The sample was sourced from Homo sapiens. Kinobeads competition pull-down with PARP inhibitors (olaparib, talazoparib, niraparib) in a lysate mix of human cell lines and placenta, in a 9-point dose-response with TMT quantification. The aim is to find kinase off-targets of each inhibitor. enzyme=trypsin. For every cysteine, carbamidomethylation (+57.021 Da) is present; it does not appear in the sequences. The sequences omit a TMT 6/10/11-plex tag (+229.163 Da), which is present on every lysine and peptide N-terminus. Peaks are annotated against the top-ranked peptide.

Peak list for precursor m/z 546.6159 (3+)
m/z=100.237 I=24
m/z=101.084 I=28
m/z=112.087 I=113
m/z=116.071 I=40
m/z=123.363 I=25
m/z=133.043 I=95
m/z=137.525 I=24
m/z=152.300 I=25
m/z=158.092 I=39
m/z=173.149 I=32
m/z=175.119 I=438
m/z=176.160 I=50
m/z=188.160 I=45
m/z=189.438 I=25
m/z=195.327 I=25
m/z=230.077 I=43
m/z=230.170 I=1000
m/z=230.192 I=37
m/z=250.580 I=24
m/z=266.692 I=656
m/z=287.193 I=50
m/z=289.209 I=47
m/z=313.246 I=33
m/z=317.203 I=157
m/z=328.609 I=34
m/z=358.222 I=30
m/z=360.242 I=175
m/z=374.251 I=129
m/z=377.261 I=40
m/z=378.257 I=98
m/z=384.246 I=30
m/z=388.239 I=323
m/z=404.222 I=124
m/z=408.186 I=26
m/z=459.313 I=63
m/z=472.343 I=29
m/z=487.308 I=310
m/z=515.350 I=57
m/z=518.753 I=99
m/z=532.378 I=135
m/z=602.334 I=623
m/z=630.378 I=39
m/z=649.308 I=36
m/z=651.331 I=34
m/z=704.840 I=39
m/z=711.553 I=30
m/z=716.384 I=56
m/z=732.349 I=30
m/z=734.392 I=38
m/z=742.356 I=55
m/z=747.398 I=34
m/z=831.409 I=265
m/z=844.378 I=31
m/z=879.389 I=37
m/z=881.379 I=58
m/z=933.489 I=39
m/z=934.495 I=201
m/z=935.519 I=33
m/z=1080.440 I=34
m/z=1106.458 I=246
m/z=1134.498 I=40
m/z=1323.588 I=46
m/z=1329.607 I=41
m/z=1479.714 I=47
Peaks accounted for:
  112.09 R-NH3 immonium
  133.04 C(cam) immonium
  158.09 y1-NH3
  175.12 y1
  230.08 int. DN
  230.17 intact tag
  266.69 y2 2+
  289.21 a1
  317.20 b1
  360.24 a2
  388.24 b2
  404.22 y4 2+
  459.31 a3
  487.31 b3
  515.35 y2-NH3
  518.75 y6 2+
  532.38 y2
  602.33 b4
  630.38 y3-NH3
  716.38 b5
  831.41 b6
  1106.46 b8
  1134.50 y7-NH3
Proposed sequence: SAVDNDCDKR (prob. 99%)
Formula: C60[13C]8H114N18[15N]2O24S
Monoisotopic mass: 1636.8245 Da
Mass error: +0.9 ppm
Intensity explained: 74%
Backbone bonds with an ion: 8 of 9
From protein: Mitogen-activated protein kinase 6 (MAPK6, Q16659)
Position in protein: 36-45
Organism: Homo sapiens
Stretches of unproven order: C7-D8